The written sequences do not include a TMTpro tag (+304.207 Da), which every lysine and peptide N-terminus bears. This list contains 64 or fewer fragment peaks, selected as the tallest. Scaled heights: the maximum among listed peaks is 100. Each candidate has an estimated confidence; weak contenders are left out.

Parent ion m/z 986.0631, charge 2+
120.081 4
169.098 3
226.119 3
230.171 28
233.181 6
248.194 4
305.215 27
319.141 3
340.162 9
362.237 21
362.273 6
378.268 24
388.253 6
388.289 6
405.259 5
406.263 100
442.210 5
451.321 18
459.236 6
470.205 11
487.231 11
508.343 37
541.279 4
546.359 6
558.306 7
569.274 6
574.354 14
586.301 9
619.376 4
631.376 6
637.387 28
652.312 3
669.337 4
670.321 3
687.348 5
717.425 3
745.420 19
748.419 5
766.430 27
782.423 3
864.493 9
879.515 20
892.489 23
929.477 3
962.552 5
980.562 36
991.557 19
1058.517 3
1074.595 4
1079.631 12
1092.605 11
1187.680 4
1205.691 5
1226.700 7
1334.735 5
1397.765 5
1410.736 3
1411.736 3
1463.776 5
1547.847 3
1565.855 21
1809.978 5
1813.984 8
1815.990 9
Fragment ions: {"451.32": "y1 +K", "508.34": "y2 +G", "637.39": "y3 +E", "766.43": "y4 +E", "879.52": "y5 +L", "980.56": "y6 +T", "1079.63": "y7 +V", "1226.70": "y8 +F", "1397.77": "y10 +GN", "1565.86": "y12 +PA", "406.26": "b1 +T", "574.35": "b3 +PA", "631.38": "b4 +G", "745.42": "b5 +N", "892.49": "b6 +F", "991.56": "b7 +V", "1092.61": "b8 +T", "1205.69": "b9 +L", "1334.74": "b10 +E", "1463.78": "b11 +E", "619.38": "y3-H2O", "748.42": "y4-H2O", "962.55": "y6-H2O", "1547.85": "y12-H2O", "1074.60": "b8-H2O", "1187.68": "b9-H2O", "378.27": "a1", "546.36": "a3", "717.43": "a5", "864.49": "a6", "169.10": "int(PA)", "226.12": "int(PAG)", "319.14": "int(GNF)", "340.16": "int(PAGN)", "487.23": "int(PAGNF)", "586.30": "int(PAGNFV)", "120.08": "imm(F)", "305.22": "whole tag"}
Best candidate: TPAGNFVTLEEGK (very strong)
Modifications: only the fixed ones; Molecular formula: C76[13C]14H145N17[15N]4O27; Share of listed intensity explained: 76%; Measured neutral mass: 1970.112 Da

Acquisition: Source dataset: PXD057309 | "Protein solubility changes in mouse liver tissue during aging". Species: Mus musculus. Sample conditions: run type: fraction series; material: liver; fraction: 40. Digestion protease: trypsin. Tandem mass spectra were obtained on Orbitrap Exploris 480 by means of HCD fragmentation.